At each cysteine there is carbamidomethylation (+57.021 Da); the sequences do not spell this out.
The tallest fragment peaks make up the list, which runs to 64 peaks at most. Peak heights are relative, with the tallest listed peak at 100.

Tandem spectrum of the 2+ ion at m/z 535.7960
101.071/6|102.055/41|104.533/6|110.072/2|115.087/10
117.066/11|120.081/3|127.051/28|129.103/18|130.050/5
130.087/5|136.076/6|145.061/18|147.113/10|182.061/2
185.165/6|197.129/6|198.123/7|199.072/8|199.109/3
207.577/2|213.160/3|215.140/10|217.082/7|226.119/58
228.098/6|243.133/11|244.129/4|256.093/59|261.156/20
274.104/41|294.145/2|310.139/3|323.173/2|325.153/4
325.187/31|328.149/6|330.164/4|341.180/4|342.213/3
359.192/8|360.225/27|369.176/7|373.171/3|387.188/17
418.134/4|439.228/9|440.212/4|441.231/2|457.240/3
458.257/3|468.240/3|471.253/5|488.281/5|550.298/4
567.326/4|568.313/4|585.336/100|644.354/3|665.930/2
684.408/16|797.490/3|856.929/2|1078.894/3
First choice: GSELVPQVNK (prob. 99%)
Modifications: none
Chemical formula: C46H79N13O16
Cleavages seen: 8 of 9
Protein: Glutamine ABC transporter, substrate-binding protein (glnH, A0ABR4RJG4)
Observed mass: 1069.577 Da
Order not fixed by the main ion series: G1-S2
Peaks accounted for:
- 101.07: imm(Q)
- 102.06: imm(E)
- 117.07: a2
- 127.05: b2-H2O
- 129.10: y1-H2O
- 130.09: y1-NH3
- 145.06: b2
- 147.11: y1
- 185.17: internal LV-CO
- 197.13: internal VP
- 198.12: internal PQ-CO
- 199.07: internal SE-H2O
- 213.16: internal LV
- 215.14: internal EL-CO
- 217.08: internal SE
- 226.12: internal PQ
- 243.13: internal EL
- 244.13: y2-NH3
- 256.09: b3-H2O
- 261.16: y2
- 274.10: b3
- 325.19: internal VPQ
- 330.16: internal SEL
- 342.21: y3-H2O
- 359.19: a4
- 360.23: y3
- 369.18: b4-H2O
- 387.19: b4
- 439.23: internal PQVN
- 471.25: y4-NH3
- 488.28: y4
- 568.31: y5-NH3
- 585.34: y5
- 684.41: y6
- 797.49: y7

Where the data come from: Taxonomy: Bordetella bronchiseptica. Recorded for this sample: material: cells; medium: Stainer-Scholte medium. Proteins were subjected to digestion with trypsin. Source instrument: Q Exactive.